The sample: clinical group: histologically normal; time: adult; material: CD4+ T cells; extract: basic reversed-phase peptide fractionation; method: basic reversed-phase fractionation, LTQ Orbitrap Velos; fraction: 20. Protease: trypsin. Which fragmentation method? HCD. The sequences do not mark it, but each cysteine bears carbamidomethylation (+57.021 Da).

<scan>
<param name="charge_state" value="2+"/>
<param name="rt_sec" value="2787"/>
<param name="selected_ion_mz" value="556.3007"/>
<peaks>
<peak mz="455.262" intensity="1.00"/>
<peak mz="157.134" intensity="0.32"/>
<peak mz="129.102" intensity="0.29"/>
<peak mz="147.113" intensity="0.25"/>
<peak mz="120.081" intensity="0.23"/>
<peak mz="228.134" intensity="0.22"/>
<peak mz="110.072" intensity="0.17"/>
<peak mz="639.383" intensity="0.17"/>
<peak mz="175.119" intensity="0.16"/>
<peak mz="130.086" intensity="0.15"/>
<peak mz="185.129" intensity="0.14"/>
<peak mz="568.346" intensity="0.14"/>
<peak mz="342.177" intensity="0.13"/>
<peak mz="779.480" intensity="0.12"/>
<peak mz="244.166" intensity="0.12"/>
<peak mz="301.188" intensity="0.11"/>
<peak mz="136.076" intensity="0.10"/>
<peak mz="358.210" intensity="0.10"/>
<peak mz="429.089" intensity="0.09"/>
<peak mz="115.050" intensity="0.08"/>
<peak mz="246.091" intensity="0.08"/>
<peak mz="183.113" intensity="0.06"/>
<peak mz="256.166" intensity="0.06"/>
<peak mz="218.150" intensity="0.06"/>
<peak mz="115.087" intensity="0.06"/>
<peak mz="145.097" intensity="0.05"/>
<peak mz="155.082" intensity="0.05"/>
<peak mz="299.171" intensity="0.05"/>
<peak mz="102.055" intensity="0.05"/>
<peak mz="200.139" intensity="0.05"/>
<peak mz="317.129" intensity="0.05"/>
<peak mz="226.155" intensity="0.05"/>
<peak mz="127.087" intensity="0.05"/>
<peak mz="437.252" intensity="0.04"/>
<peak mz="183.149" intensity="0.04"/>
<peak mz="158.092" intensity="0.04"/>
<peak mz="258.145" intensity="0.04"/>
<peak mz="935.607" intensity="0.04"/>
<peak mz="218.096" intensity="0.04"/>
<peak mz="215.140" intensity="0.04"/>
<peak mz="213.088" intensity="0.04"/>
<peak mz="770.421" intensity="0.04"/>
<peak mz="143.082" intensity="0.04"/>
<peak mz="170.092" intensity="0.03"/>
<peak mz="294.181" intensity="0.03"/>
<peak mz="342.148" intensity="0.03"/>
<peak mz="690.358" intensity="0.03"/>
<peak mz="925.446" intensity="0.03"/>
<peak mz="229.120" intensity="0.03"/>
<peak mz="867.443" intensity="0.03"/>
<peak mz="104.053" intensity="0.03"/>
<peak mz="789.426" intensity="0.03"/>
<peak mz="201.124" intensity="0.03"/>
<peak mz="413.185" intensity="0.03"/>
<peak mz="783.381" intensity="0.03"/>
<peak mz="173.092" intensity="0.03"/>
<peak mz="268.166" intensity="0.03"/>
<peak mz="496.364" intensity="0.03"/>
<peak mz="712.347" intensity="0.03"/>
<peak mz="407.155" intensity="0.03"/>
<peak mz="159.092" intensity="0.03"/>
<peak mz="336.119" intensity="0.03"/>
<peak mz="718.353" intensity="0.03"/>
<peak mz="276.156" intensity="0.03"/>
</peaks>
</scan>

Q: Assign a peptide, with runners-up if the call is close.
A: (carb)-ALNMAIPGGPK
Confidence: near certain, 99%
Competing matches: nothing close

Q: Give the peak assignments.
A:
147.113  y1
244.166  y2
301.188  y3
358.210  y4
455.262  y5
568.346  y6
639.383  y7
770.421  y8
115.050  b1
228.134  b2
342.177  b3
129.102  y1-H2O
130.086  y1-NH3
226.155  y2-H2O
867.443  y9-NH3
200.139  a2
127.087  internal PG-CO
155.082  internal PG
157.134  internal AI-CO
185.129  internal AI
218.096  internal NM-CO
246.091  internal NM
268.166  internal IPG
317.129  internal NMA
104.053  imm M

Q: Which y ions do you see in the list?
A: y1, y2, y3, y4, y5, y6, y7 and y8.

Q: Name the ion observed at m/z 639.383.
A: At m/z 639.383: y7, corresponding to the last 7 residues (AIPGGPK), charge 1+.

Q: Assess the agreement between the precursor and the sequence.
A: Since the calculated m/z is 556.3001, the error works out to +1.2 ppm.